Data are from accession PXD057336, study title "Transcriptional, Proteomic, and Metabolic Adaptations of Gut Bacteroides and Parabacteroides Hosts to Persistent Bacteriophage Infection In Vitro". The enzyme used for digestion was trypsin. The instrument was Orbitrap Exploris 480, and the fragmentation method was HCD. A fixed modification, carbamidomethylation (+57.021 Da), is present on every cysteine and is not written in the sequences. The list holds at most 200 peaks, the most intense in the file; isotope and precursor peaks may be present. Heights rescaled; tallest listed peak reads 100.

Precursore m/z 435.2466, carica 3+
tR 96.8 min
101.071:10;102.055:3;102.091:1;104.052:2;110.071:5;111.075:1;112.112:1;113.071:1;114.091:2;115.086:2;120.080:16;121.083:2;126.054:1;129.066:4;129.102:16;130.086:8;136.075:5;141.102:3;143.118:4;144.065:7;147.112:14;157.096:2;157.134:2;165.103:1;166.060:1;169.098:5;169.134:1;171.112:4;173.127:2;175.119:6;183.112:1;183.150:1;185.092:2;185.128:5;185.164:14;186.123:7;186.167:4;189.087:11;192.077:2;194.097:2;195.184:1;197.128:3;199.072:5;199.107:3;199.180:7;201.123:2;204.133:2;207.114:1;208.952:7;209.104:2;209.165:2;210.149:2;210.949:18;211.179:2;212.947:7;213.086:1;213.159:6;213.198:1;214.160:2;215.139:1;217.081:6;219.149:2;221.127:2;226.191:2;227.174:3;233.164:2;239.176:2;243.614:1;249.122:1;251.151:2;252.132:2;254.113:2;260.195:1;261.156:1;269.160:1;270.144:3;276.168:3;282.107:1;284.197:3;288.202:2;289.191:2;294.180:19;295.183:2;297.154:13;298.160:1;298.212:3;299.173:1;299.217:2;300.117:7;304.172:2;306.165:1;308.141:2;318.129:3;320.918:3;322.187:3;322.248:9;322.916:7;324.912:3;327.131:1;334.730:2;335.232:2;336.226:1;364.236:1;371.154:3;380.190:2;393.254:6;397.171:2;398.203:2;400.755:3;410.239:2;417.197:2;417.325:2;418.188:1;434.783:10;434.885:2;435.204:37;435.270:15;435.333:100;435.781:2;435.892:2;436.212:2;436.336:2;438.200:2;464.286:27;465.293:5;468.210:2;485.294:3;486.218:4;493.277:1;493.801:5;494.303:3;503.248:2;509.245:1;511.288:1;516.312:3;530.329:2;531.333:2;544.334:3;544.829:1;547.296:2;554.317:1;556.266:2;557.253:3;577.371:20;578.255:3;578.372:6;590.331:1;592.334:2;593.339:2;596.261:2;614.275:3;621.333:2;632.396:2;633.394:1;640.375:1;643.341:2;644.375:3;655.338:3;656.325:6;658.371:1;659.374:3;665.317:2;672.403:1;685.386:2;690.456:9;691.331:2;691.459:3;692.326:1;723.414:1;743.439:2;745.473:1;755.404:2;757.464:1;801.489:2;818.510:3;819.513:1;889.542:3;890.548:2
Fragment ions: 464.286 = y4, 577.371 = y5, 294.180 = y2, 129.102 = y1-H2O, 120.080 = F immonium, 147.112 = y1, 297.154 = int(PAQ), 189.087 = a2, 101.071 = Q immonium, 690.456 = y6, 130.086 = y1-NH3, 300.117 = b3-H2O, 217.081 = b2, 393.254 = y3, 578.372 = y5 isotope, 493.801 = y9++, 465.293 = y4 isotope, 199.072 = b2-H2O, 486.218 = b5, 197.128 = y3++, 818.510 = y7, 276.168 = y2-H2O, 691.459 = y6 isotope, 284.197 = int(IAV), 544.334 = y10++, 494.303 = y9++ isotope, 614.275 = b6, 270.144 = int(TPA), 485.294 = y9-NH3++, 298.212 = int(IIA), 318.129 = b3, 889.542 = y8, 468.210 = b5-H2O, 410.239 = int(PAQI), 252.132 = int(TPA-H2O), 295.183 = y2 isotope, 801.489 = y7-NH3, 398.203 = int(TPAQ), 289.191 = y5++, 121.083 = F immonium isotope, 397.171 = b4-H2O, 596.261 = b6-H2O, 890.548 = y8 isotope, 298.160 = int(PAQ) isotope, 819.513 = y7 isotope
Peptide: DTTPAQIIAVFK
Chance of being right: 0.99
Modified residues: none; Elemental formula: C60H98N14O18; Monoisotopic mass: 1302.7184 Da; Error: -0.3 ppm; Share of listed intensity explained: 35%; Bond coverage: 10 of 11; Precursor neutral mass: 1302.718 Da